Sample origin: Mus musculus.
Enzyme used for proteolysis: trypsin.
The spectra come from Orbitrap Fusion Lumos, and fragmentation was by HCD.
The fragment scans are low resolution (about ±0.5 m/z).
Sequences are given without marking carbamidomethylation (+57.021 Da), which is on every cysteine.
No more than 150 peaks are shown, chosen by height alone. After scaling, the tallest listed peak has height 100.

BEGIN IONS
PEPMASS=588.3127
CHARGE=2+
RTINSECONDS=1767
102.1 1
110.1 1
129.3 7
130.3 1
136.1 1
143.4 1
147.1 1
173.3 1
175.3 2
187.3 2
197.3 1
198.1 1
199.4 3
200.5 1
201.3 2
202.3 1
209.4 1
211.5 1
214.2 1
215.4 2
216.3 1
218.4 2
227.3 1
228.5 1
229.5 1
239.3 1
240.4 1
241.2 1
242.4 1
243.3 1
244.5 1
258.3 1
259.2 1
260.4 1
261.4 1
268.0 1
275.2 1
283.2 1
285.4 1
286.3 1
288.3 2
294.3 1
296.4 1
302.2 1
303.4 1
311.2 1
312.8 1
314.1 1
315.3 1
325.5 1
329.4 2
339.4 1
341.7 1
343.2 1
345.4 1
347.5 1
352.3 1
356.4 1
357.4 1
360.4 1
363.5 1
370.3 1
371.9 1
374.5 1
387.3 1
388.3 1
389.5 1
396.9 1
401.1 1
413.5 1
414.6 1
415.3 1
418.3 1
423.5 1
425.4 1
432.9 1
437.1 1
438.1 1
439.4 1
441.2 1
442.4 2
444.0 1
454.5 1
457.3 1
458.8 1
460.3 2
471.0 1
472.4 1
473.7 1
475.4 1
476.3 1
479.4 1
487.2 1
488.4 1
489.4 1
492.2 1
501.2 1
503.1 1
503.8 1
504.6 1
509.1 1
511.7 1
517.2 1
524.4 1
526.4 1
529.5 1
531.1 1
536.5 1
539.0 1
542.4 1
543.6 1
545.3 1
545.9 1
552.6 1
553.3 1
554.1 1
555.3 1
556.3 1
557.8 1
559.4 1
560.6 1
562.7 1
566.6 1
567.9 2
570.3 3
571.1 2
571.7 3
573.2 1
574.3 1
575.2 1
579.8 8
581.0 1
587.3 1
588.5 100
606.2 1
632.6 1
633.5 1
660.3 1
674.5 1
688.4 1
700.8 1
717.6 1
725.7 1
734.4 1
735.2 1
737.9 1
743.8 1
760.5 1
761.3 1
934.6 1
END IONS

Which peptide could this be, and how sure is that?
KLTVEEEEAK [99%]

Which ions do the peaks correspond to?
129.3 = y1-H2O; 147.1 = y1; 214.2 = a2; 218.4 = y2; 242.4 = b2; 325.5 = b3-H2O; 343.2 = b3; 347.5 = y3; 425.4 = b4-NH3; 442.4 = b4; 476.3 = y4; 571.7 = b5; 579.8 = precursor-H2O²⁺; 734.4 = y6; 934.6 = y8

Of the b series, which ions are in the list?
b2, b3, b4 and b5.